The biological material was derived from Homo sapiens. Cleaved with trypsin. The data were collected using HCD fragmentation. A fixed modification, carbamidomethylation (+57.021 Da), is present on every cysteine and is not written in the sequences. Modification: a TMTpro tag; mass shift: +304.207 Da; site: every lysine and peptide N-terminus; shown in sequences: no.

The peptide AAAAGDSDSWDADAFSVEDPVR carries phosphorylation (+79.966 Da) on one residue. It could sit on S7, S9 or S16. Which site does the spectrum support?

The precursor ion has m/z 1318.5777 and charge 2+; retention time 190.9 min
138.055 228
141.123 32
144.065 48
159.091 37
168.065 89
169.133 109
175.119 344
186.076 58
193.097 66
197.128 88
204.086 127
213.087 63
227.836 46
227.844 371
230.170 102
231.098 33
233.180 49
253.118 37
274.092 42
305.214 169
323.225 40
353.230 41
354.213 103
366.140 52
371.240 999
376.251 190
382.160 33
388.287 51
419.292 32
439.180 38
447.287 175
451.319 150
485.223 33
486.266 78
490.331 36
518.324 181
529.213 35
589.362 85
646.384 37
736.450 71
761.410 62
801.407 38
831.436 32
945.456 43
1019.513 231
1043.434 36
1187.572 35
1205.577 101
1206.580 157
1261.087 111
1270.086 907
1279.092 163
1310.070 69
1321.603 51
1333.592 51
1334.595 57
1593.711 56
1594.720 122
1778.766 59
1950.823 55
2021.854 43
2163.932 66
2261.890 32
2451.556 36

site: S7 | peptide: AAAAGDS(+79.97)DSWDADAFSVEDPVR. Looking at b8 at 1043.434 and y14 at 1593.711, the match is with S7, not with S9. When tested against y9 at 1019.513, y11 at 1205.577 and y14 at 1593.711, the placement at S7 holds and the placement at S16 does not.

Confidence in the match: 0.99
Ions assigned: 371.240: y3, 175.119: y1, 1019.513: y9, 376.251: b1, 518.324: b3, 447.287: b2, 305.214: cleaved tag, 169.133: int(PV-CO), 354.213: y3-NH3, 1205.577: y11, 197.128: int(PV), 589.362: b4, 486.266: y4, 1310.070: precursor-NH3++, 213.087: int(DP), 761.410: b6, 1334.595: b11-H3PO4 iso1, 1593.711: y14, 1333.592: b11-H3PO4, 2021.854: b17, 945.456: b8-H3PO4, 353.230: y3-H2O, 801.407: y7, 646.384: b5, 159.091: Imm-W, 1043.434: b8, 490.331: a3, 1187.572: y11-H2O, 419.292: a2